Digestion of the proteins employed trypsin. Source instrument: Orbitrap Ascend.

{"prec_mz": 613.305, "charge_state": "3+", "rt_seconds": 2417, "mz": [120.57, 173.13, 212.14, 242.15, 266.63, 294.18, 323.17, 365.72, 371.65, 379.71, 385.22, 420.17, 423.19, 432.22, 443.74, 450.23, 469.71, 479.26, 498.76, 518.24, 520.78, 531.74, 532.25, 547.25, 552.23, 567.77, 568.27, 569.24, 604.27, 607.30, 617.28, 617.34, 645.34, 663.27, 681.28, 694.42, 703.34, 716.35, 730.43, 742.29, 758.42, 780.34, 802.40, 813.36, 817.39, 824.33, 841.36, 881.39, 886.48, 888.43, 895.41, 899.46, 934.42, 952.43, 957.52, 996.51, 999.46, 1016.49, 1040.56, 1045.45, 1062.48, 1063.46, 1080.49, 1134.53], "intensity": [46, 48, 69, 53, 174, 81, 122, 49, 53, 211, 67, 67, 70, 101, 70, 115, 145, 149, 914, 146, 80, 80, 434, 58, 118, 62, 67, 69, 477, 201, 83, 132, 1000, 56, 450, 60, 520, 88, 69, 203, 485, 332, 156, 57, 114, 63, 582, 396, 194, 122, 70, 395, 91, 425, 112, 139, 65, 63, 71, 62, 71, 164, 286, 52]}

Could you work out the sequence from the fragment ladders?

Taking the precursor at m/z 613.305 with its charge of 3+, we get a neutral mass of 1836.893 Da.

The y series is read from the C-terminus and starts from water plus a proton (19.018):
y 423.19: +404.17 = an unassigned stretch
y 552.23: +129.04 = E
y 681.28: +129.05 = E
y 780.34: +99.06 = V
y 881.39: +101.05 = T
y 952.43: +71.04 = A
y 1080.49: +128.06 = Q
Delta (MH+ - last y): 757.41 = an unassigned stretch

Reading from the N-terminal end, the b series starts at a proton (1.007):
b 385.22: +384.21 = an unassigned stretch
b 532.25: +147.03 = M(+15.99)
b 645.34: +113.09 = L/I
b 758.42: +113.08 = L/I
b 886.48: +128.06 = Q
b 957.52: +71.04 = A

Sequence with mass gaps: <gap 384.21>M(ox)LLQATVEE<gap 404.17>. Leu and Ile weigh the same, so both are written L.

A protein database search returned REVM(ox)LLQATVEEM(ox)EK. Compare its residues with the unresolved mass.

REV weighs 384.212, for the gap of 384.21.
M(ox)EK weighs 404.173, for the gap of 404.17.
Its calculated mass is 1836.896 Da, and the precursor gives 1836.893.

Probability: 99%
Fragment matches: 645.34 is b(5)+, 758.42 is b(6)+, 681.28 is y(5)+, 532.25 is b(4)+, 952.43 is y(8)+, 881.39 is y(7)+, 780.34 is y(6)+, 1080.49 is y(9)+, 379.71 is b(6)++, 607.30 is precursor-H2O+++, 886.48 is b(7)+, 266.63 is b(4)++, 1063.46 is y(9)-NH3+, 479.26 is b(8)++, 617.34 is a(5)+, 888.43 is y(8)-CH4SO+, 323.17 is b(5)++, 552.23 is y(4)+, 817.39 is y(7)-CH4SO+, 957.52 is b(8)+, 934.42 is y(8)-H2O+, 716.35 is y(6)-CH4SO+, 617.28 is y(5)-CH4SO+, 520.78 is b(9)-H2O++, 531.74 is y(9)-H2O++, 1062.48 is y(9)-H2O+, 1040.56 is b(9)-H2O+, 423.19 is y(3)+, 443.74 is b(7)++, 730.43 is a(6)+, 385.22 is b(3)+, 1016.49 is y(9)-CH4SO+, 694.42 is b(6)-CH4SO+, 663.27 is y(5)-H2O+, 242.15 is int(LQ)